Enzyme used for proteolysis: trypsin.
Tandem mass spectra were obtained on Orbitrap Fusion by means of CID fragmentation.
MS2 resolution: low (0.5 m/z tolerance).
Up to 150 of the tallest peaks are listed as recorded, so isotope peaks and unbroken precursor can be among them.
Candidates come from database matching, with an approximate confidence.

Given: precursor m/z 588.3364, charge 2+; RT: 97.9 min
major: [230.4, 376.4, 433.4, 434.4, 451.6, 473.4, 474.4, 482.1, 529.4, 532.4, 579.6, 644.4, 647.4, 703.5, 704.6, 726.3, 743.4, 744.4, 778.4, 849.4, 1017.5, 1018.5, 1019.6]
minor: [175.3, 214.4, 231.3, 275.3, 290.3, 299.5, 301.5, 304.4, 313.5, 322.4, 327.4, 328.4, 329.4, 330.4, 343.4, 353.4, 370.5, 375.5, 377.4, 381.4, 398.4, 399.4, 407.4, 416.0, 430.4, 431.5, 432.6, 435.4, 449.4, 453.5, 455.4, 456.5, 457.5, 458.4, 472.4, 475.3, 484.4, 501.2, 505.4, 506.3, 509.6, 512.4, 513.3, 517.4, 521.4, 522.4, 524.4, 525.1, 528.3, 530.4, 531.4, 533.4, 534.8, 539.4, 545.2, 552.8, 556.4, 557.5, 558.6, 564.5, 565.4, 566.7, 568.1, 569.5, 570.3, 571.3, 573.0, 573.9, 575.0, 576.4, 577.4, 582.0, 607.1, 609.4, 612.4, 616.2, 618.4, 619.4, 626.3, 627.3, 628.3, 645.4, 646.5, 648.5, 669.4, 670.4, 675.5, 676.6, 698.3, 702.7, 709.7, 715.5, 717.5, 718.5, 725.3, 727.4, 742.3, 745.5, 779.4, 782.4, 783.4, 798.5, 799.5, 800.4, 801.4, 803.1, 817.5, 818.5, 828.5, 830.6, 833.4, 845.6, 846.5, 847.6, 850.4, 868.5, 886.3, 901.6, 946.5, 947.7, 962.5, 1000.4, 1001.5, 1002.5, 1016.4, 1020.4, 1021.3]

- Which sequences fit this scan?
  VNLAMDVGK[TMT6plex] [0.99]

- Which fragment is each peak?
  b3 = 327.4 | y1 = 376.4 | y1 isotope = 377.4 | b4 = 398.4 | b4 isotope = 399.4 | y2 = 433.4 | y2 isotope = 434.4 | y7++ = 482.1 | b5-NH3 = 512.4 | b5-NH3 isotope = 513.3 | b5 = 529.4 | b5 isotope = 530.4 | y3 = 532.4 | y3 isotope = 533.4 | prec-H2O++ = 579.6 | b6-H2O = 626.3 | b6-NH3 = 627.3 | b6-NH3 isotope = 628.3 | b6 = 644.4 | b6 isotope = 645.4 | y4 = 647.4 | y4 isotope = 648.5 | b7-NH3 = 726.3 | b7-NH3 isotope = 727.4 | b7 = 743.4 | b7 isotope = 744.4 | y5 = 778.4 | y5 isotope = 779.4 | b8-NH3 = 783.4 | b8 = 800.4 | b8 isotope = 801.4 | y6 = 849.4 | y6 isotope = 850.4 | y7 = 962.5

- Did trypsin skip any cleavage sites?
  Zero missed sites.